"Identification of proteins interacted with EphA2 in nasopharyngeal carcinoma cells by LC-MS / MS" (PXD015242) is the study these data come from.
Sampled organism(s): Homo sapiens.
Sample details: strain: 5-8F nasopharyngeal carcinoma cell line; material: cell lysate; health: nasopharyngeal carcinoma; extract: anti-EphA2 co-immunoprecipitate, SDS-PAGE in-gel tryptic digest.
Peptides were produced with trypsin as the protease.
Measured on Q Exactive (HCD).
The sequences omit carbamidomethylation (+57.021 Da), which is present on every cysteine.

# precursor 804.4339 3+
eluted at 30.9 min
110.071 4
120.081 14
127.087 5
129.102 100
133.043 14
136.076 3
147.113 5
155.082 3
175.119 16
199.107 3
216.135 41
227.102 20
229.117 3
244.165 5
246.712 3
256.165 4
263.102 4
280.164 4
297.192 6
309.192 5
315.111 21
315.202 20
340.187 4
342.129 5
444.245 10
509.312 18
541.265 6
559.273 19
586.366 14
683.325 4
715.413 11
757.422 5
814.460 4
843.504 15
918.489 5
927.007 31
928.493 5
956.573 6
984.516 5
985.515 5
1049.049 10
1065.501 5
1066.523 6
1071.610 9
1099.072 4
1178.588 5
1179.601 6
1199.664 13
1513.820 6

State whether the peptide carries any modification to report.
None to report.

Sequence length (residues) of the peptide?
Its length is 21 residues.

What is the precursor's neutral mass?
2410.280 Da. Working: subtract the proton mass 1.00728 from the m/z, then multiply by 3.

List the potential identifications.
{"SKVEDPEINSIQDIKEGQLLR": "99%"}

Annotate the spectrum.
ion	m/z
y1	175.12
b2-NH3	199.11
b2	216.14
internal PE	227.10
internal VE	229.12
b3-H2O	297.19
b3	315.20
internal PEI	340.19
internal EDP	342.13
b4	444.25
b5-H2O	541.27
b5	559.27
y5	586.37
y6	715.41
y13²⁺	757.42
y7	843.50
y16-NH3²⁺	918.49
y16²⁺	927.01
y8	956.57
y17²⁺	984.52
y18²⁺	1049.05
y9	1071.61
y10	1199.66
y13	1513.82

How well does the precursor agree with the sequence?
The error is +3.9 ppm relative to the theoretical m/z of 804.4307.

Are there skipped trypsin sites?
Yes, 2; the enzyme did not cut after K2 and K15.